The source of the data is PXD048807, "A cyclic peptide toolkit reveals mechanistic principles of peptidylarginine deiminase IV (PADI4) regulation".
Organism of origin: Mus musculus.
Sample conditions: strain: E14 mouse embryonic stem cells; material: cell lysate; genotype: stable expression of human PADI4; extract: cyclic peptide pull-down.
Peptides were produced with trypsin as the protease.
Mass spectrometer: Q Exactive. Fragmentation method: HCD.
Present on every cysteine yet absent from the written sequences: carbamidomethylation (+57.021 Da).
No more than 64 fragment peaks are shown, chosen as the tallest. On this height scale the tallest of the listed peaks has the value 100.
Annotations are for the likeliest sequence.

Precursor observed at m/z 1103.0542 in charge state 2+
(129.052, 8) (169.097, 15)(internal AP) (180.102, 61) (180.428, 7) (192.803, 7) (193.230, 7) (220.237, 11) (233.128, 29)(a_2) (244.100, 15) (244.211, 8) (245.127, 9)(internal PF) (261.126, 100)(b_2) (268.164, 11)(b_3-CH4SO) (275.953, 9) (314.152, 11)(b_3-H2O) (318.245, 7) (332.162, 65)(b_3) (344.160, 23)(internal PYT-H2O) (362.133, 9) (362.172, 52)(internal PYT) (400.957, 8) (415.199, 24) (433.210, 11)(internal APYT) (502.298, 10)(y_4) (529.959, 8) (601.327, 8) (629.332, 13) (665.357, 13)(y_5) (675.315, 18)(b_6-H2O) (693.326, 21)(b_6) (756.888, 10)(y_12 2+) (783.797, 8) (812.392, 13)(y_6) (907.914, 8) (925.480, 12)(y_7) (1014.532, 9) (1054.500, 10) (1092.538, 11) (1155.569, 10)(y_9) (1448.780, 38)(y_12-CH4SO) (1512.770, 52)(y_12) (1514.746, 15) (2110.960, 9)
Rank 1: LM[+15.9949]APYTPFLTELM[+15.9949]YQNLK
Confidence: fairly confident, 90%
Modifications: oxidation on M2 and oxidation on M13
Formula: C102H157N21O29S2
Monoisotopic mass: 2204.0898 Da
Precursor error: +1.9 ppm
Bonds covered: 8 of 17
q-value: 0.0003
Neutral mass: 2204.094 Da